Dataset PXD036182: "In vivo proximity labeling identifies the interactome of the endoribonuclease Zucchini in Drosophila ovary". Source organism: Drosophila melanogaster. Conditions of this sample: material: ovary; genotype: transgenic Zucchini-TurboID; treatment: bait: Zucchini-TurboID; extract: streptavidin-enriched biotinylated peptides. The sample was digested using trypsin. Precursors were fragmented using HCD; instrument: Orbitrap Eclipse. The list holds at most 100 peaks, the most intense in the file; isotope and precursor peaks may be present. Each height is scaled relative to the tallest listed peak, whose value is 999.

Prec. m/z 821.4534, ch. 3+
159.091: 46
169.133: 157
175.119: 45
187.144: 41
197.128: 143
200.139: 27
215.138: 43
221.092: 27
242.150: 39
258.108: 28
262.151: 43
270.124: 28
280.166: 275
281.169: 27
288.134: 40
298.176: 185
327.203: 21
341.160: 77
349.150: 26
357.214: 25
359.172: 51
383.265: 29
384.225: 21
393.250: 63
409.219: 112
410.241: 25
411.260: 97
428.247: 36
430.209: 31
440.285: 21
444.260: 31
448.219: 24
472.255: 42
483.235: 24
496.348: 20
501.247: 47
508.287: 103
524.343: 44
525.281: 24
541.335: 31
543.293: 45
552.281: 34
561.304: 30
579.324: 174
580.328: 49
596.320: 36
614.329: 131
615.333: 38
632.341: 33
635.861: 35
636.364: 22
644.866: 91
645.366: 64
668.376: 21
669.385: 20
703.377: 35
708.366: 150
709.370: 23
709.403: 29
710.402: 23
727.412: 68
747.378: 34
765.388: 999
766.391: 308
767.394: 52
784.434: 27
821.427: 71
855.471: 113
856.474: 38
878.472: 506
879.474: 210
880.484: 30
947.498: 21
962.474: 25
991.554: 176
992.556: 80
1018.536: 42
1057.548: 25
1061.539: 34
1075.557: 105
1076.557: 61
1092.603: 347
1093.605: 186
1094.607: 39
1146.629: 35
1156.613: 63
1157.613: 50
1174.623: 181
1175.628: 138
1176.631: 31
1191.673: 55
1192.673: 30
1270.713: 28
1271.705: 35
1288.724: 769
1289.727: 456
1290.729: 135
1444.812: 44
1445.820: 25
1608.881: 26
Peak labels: 175.119 y1, 262.151 y2, 409.219 y3, 508.287 y4, 579.324 y5, 708.366 y6, 765.388 y7, 878.472 y8, 991.554 y9, 1092.603 y10, 1191.673 y11, 1288.724 y12, 644.866 y12++, 1444.812 y14, 288.134 b2, 359.172 b3, 472.255 b4, 543.293 b5, 614.329 b6, 727.412 b7, 855.471 b8, 1018.536 b9, 1075.557 b10, 1174.623 b11, 747.378 y7-H2O, 1270.713 y12-H2O, 1271.705 y12-NH3, 635.861 y12-H2O++, 270.124 b2-H2O, 341.160 b3-H2O, 525.281 b5-H2O, 596.320 b6-H2O, 709.403 b7-H2O, 1057.548 b10-H2O, 1156.613 b11-H2O, 444.260 a4, 1146.629 a11, 169.133 int. VP-CO, 187.144 int. TL-CO, 197.128 int. VP, 215.138 int. TL, 221.092 int. YG, 242.150 int. LQ, 258.108 int. GEA, 280.166 int. PVT-H2O, 298.176 int. PVT, 327.203 int. AIAA, 349.150 int. QYG, 357.214 int. TAIA, 384.225 int. AALQ, 411.260 int. PVTL, 448.219 int. QYGV, 524.343 int. PVTLI, 159.091 Imm-W, 281.169 int. PVT-H2O isotope, 580.328 y5 isotope, 615.333 b6 isotope, 636.364 y12-H2O++ isotope, 645.366 y12++ isotope, 709.370 y6 isotope, 710.402 b7-H2O isotope, 766.391 y7 isotope, 767.394 y7 2nd isotope, 856.474 b8 isotope, 879.474 y8 isotope, 880.484 y8 2nd isotope, 992.556 y9 isotope, 1076.557 b10 isotope, 1093.605 y10 isotope, 1094.607 y10 2nd isotope, 1157.613 b11-H2O isotope, 1175.628 b11 isotope, 1176.631 b11 2nd isotope, 1192.673 y11 isotope, 1289.727 y12 isotope, 1290.729 y12 2nd isotope, 1445.820 y14 isotope
Likeliest peptide: WTAIAALQYGVPVTLIGEAVFSR [0.98]
Modified residues: none | Elemental formula: C116H180N28O31 | Calculated mass: 2461.3369 Da | Share of listed intensity explained: 92% | Organism: Drosophila melanogaster | Measured neutral mass: 2461.338 Da | Residues the ladder does not order: W1-T2